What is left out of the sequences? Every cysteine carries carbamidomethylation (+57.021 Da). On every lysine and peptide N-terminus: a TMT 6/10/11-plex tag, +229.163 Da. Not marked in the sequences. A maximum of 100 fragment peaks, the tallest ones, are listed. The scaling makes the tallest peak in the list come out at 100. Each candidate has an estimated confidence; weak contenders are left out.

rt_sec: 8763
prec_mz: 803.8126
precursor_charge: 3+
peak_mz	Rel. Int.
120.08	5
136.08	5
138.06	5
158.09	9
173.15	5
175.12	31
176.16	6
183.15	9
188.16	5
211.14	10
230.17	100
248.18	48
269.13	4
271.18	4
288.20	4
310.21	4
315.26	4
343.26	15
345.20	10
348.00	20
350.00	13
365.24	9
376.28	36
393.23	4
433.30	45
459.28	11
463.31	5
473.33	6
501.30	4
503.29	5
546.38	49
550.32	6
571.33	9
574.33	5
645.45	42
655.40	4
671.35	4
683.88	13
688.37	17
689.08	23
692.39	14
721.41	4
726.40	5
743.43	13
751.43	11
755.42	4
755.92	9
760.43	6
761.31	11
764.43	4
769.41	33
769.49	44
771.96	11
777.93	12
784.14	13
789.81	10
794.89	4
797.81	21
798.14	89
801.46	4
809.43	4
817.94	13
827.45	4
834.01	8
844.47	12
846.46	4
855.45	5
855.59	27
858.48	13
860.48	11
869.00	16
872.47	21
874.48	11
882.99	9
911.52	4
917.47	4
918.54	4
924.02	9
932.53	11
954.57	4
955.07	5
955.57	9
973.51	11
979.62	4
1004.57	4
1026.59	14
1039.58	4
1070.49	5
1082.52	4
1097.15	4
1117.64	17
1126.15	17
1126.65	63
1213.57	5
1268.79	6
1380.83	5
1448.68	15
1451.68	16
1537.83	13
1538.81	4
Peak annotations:
376.28  y1 +K
433.30  y2 +G
546.38  y3 +L
645.45  y4 +V
855.59  y6 +PI
769.49  y12^2+
834.01  y13^2+ +E
955.07  y15^2+ +IE
689.08  y16^3+ +R
345.20  b1 +D
501.30  b2 +R
743.43  b4 +IE
872.47  b5 +E
571.33  b7^2+ +IR
692.39  b9^2+ +LE
777.93  b11^2+ +GN
882.99  b13^2+ +PI
932.53  b14^2+ +V
726.40  b4-NH3
683.88  b9-NH3^2+
1537.83  b11-NH3
769.41  b11-NH3^2+
817.94  b12-NH3^2+
874.48  b13-NH3^2+
924.02  b14-NH3^2+
844.47  a5
797.81  p-H2O^3+
798.14  p-NH3^3+
183.15  int PI-CO
211.14  int PI
269.13  int GNP
310.21  int PIV
230.17  tag ion
955.57  y15^2+ M+1
ID: DRIEEIRLEGNPIVLGK (99%)
Intensity explained: 55%
Bonds covered: 11 of 16
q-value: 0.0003
Protein's organism: Homo sapiens
Order not shown by the fragments: I3-E4, I6-R7, L8-E9, G10-N11, P12-I13

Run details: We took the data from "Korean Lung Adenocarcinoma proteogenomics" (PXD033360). The sample was obtained from Homo sapiens. Recorded for this sample: material: lung tissue; clinical group: never-smoker lung adenocarcinoma without EGFR or ALK alteration; extract: tryptic peptides, high-pH reversed-phase fraction, global proteome; fraction: 19. Proteins were proteolysed with trypsin. MS instrument: Q Exactive | fragmentation: HCD.